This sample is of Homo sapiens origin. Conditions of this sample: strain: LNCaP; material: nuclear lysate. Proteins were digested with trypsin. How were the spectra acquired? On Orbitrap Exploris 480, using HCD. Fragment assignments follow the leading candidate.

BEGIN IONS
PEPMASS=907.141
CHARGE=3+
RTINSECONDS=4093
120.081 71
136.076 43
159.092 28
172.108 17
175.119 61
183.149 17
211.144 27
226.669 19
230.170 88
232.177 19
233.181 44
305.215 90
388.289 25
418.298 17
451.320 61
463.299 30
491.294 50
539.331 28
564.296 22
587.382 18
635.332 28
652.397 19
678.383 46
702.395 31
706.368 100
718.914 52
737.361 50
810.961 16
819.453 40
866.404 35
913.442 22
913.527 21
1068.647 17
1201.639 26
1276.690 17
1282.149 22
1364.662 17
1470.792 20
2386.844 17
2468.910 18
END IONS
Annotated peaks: 120.081: Imm-F; 159.092: Imm-W; 305.215: tag ion; 451.320: y1; 463.299: a1; 491.294: b1; 652.397: y3; 678.383: y9 2+; 737.361: b3; 866.404: b4; 1068.647: y6; 1470.792: y10
First choice: (+304.21)-WMDEAQALDTADRFINSK(+304.21)
Reliability: 90%
Formula: C107[13C]14H189N27[15N]4O37S | Calculated mass: 2718.3932 Da | Share of listed intensity explained: 37% | Bonds covered: 8 of 17 | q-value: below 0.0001 | Source protein: N-alpha-acetyltransferase 15, NatA auxiliary subunit (NAA15, Q9BXJ9) | Position in protein: 430-447 | Residues the ladder does not order: M2-D3, A5-L8, T10-D12, R13-I15, N16-S17